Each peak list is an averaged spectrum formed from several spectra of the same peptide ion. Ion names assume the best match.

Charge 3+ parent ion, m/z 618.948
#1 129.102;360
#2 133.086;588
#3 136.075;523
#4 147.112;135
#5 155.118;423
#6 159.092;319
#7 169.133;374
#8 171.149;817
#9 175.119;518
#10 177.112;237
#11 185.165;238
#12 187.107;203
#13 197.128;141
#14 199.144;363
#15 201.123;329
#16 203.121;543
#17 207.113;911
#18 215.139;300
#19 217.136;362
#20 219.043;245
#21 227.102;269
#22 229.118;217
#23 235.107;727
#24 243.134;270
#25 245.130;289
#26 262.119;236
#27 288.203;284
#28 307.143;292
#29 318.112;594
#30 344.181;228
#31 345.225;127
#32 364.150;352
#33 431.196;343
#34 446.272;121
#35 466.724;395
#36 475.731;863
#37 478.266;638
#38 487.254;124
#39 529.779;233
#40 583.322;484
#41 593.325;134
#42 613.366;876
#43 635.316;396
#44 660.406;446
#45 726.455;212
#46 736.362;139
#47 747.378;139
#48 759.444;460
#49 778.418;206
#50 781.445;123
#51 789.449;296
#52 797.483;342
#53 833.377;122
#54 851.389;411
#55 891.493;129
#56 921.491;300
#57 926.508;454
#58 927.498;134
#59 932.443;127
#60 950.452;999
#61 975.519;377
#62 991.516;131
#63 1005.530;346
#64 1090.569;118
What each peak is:
* 147.112 = y1 +K
* 307.143 = y2 +C(cam)
* 635.316 = y6
* 736.362 = y7 +T
* 851.389 = y8 +D
* 219.043 = b2 +DC
* 318.112 = b3 +V
* 431.196 = b4 +L
* 129.102 = y1-H2O
* 833.377 = y8-H2O
Possible peptides:
- DCVLVDDMIDTGGTLC(cam)K (confidence 0.90)
Chemical formula: C75H127N19O29S3; Share of listed intensity explained: 14%; Protein: Ribose-phosphate pyrophosphokinase (prs, P0A717); Residues: 215-231; Species: Escherichia coli; Residues whose order the peaks leave open: D1-C2, V5-I9, G12-L15

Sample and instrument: Sample organism: Escherichia coli. Note that fragmentation was by HCD.